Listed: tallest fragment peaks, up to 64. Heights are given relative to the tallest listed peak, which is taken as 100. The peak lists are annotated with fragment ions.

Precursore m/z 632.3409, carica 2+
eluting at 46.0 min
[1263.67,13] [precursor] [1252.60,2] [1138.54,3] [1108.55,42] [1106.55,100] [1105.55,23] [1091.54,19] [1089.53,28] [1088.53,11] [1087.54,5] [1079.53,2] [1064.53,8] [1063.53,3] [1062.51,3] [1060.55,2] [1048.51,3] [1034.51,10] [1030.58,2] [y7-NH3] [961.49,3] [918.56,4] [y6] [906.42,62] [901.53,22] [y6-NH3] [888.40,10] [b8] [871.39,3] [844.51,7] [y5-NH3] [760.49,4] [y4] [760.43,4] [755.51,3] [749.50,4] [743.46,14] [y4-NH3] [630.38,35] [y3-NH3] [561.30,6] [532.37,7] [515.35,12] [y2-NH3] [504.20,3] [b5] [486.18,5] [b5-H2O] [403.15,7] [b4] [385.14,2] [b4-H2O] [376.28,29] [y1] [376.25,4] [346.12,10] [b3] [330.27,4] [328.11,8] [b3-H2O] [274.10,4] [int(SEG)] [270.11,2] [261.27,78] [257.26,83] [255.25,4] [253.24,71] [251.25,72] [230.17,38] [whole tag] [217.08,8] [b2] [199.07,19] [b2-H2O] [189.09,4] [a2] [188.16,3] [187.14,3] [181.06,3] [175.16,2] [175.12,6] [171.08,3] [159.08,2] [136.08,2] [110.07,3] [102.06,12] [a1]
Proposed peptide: (+42.01)-SSEGTIDRK(+229.16) 0.99
Mods: acetylation on the N-terminus and a TMT 6/10/11-plex tag on K9
Molecular formula: C49[13C]4H91N14[15N]O20
Calculated monoisotopic mass: 1262.6669 Da
Error: +0.2 ppm
Source protein: cAMP-regulated phosphoprotein 19 (MGAL_10B003371, A0A8B6DBX6)
Location: 2-10

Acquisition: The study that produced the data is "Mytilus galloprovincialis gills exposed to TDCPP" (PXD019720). Sample source (organism): Mytilus galloprovincialis. Conditions of this sample: run type: fraction series; material: gills; mixed conditions: control, solvent control (acetone) and TDCPP 10 µg/L at 7 and 28 days; extract: high pH reversed-phase peptide fraction; fraction: fraction 1. Digestion enzyme: trypsin. The instrument used was LTQ Orbitrap Elite.